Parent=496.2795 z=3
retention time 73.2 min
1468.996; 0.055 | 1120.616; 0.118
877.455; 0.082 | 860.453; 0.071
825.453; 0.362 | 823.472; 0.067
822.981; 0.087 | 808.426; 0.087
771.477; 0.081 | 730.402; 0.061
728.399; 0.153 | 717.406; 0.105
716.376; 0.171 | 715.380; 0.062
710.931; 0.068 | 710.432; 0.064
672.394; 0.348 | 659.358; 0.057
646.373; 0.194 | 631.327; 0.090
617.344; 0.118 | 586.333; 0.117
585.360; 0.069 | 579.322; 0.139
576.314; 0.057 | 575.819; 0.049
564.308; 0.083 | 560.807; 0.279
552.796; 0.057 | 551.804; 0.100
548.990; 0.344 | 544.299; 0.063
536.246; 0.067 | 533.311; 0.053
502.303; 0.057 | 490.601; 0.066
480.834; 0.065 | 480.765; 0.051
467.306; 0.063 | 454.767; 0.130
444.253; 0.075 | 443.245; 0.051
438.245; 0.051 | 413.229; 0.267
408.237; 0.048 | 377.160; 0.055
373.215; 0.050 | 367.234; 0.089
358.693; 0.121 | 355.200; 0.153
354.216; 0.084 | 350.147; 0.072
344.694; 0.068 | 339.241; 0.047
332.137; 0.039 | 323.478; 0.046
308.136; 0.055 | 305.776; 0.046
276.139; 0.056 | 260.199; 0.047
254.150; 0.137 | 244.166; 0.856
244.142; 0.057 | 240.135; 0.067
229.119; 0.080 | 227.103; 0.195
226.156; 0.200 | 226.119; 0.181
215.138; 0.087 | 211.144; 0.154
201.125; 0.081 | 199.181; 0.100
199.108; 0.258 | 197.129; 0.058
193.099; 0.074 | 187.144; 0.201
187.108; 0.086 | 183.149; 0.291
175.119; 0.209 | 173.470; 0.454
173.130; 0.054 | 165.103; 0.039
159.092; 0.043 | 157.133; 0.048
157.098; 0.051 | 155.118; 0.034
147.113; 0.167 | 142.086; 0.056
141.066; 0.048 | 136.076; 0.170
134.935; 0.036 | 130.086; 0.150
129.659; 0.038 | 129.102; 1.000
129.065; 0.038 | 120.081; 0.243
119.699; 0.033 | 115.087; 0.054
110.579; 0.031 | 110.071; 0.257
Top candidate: (fo)-KPLPDHVSIVEPK (possible, 50%); K(fo)PLPDHVSIVEPK (unlikely, 35%)
Localization is not certain.
Protein: Small ribosomal subunit protein uS3 (RPS3, P23396)
Location: 202-214
What each peak is for the leading candidate: 110.071 -> Imm-H; 129.102 -> a1; 130.086 -> y1-NH3; 147.113 -> y1; 157.098 -> b1; 187.108 -> y3^2; 226.156 -> a2; 244.166 -> y2; 254.150 -> b2; 339.241 -> a3; 350.147 -> int. PDH; 355.200 -> y3-H2O; 358.693 -> b6^2; 367.234 -> b3; 373.215 -> y3; 444.253 -> y12^3; 454.767 -> y8^2; 490.601 -> parent-NH3^3; 536.246 -> int. PDHVS; 551.804 -> y10-H2O^2; 560.807 -> y10^2; 579.322 -> b5; 585.360 -> y5; 617.344 -> y11^2; 659.358 -> int. PLPDHV; 672.394 -> y6; 716.376 -> b6; 1120.616 -> y10

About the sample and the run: Sample species: Homo sapiens. Sample conditions: material: immortalized podocytes, streptavidin pulldown; treatment: BioID bait Cdc42; genotype: wild type. Proteins were cut into peptides with trypsin. These spectra were measured on Orbitrap Fusion.